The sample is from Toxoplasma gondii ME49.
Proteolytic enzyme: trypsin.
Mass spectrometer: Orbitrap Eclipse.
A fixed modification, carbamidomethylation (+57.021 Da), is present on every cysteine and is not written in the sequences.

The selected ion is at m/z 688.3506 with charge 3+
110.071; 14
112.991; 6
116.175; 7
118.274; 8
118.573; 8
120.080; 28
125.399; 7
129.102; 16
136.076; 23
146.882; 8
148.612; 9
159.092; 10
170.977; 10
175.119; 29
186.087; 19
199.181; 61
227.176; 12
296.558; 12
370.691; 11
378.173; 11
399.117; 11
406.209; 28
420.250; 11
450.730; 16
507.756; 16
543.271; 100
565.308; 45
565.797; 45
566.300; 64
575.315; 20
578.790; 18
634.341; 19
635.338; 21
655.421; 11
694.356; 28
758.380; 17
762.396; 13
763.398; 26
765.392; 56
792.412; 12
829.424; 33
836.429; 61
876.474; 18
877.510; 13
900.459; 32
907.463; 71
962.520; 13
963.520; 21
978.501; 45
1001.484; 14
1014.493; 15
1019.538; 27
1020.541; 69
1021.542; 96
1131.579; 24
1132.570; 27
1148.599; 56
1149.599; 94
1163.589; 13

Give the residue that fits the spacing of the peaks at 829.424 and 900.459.
Gap of 71.035 observed, consistent with residue mass 71.037 for alanine (A).

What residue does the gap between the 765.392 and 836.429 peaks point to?
Observed difference: 71.037. Matching residue: alanine (A). Residue mass: 71.037.

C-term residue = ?
That is arginine (R).

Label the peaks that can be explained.
y1 +R at 175.119; y5 at 565.308; y6 +E at 694.356; y7 +A at 765.392; y8 +A at 836.429; y9 +A at 907.463; y10 +A at 978.501; y12 +NA at 1163.589; b7 at 758.380; b8 +A at 829.424; b9 +A at 900.459; b9++ at 450.730; b10 +N at 1014.493; b10++ at 507.756; b11++ +A at 543.271; b12++ +A at 578.790; b7-H2O++ at 370.691; b8-H2O++ at 406.209; internal AN at 186.087; immonium F at 120.080

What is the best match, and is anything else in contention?
RTNVGETAANAAAAAEAFATR 0.99

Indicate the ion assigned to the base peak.
For m/z 543.271, the assignment is b11++: the first 11 residues (RTNVGETAANA), charge 2+.